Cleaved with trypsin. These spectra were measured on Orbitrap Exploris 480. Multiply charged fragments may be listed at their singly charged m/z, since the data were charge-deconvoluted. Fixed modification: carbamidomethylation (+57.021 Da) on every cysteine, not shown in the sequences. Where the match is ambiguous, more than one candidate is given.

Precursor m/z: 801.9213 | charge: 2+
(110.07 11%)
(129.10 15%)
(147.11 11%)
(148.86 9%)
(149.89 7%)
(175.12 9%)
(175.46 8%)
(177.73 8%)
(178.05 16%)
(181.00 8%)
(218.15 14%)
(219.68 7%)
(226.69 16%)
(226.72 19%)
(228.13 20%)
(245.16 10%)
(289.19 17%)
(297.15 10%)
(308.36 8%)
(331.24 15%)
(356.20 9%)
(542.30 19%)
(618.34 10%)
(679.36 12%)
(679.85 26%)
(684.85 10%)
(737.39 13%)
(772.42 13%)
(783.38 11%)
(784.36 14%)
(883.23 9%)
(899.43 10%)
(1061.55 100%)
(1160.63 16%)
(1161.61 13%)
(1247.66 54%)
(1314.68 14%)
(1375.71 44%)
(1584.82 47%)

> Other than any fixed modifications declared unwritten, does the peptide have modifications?
No modifications to list.

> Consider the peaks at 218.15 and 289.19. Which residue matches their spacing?
Subtraction gives 71.04, which matches the residue mass of alanine (A) (71.04).

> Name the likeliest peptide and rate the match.
- AGVQSVGEKESLEAAK, high, 99%

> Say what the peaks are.
y1-18 = 129.10; y1 = 147.11; y2 = 218.15; b3 = 228.13; y3 = 289.19; b4 = 356.20; b6 = 542.30; y6 = 618.34; y13-18^2 = 679.36; y13-17^2 = 679.85; y10 = 1061.55; y11 = 1160.63; y12 = 1247.66; y13 = 1375.71

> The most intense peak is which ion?
You are looking at y10 at m/z 1061.55, which corresponds to the last 10 residues (GEKESLEAAK), charge 1+.

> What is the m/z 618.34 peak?
What appears at m/z 618.34 is y6, namely the last 6 residues (SLEAAK), charge 1+.